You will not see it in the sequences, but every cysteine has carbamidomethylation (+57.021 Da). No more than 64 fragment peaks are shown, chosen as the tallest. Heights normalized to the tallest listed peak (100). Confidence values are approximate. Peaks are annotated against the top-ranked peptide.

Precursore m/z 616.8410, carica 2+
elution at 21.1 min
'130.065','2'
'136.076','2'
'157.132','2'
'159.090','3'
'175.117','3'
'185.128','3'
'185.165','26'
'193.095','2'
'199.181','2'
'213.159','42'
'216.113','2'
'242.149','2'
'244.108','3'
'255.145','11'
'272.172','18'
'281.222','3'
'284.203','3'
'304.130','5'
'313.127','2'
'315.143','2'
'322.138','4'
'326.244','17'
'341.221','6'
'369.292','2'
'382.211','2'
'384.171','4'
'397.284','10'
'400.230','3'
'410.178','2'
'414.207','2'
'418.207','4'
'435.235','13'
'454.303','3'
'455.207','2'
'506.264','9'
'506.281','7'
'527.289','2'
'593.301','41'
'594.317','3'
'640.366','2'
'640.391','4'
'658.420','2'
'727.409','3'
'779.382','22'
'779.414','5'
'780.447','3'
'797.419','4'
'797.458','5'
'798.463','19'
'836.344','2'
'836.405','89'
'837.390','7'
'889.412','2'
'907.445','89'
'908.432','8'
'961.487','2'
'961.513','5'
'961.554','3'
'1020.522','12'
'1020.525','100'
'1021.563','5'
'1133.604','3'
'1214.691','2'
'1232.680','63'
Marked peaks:
- imm(Y), 136.076
- IA-CO internal, 157.132
- imm(W), 159.090
- y1, 175.117
- IA internal, 185.128
- a2, 185.165
- b2, 213.159
- GW-CO internal, 216.113
- IAG internal, 242.149
- GW internal, 244.108
- y2-NH3, 255.145
- y2, 272.172
- SAY-H2O internal, 304.130
- AGW internal, 315.143
- SAY internal, 322.138
- b3, 326.244
- b4, 397.284
- y3-NH3, 418.207
- y3, 435.235
- b5, 454.303
- y4, 506.264
- y5, 593.301
- b6, 640.391
- b7, 727.409
- y6, 779.382
- b8-H2O, 780.447
- b8, 798.463
- y7, 836.405
- y8, 907.445
- b9, 961.513
- y9, 1020.525
- y10, 1133.604
- prec, 1232.680
Peptide matches:
- VIIAGWSAYPR | high, 99%
PTMs: none | Formula: C59H89N15O14 | Monoisotopic mass: 1231.6713 Da | Cleavages seen: 10 of 10 | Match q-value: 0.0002

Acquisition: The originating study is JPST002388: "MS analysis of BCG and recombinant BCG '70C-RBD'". The study checks expression of a recombinant fusion protein (MPB70 C-terminal region with the SARS-CoV-2 spike receptor-binding domain) in Mycobacterium bovis BCG. Culture filtrate and cell lysate of parental BCG and recombinant BCG 70C-RBD were separated by SDS-PAGE, and bands near 40 and 60 kDa were analysed by LC-MS/MS. Digest: trypsin. These spectra were measured on TripleTOF 5600.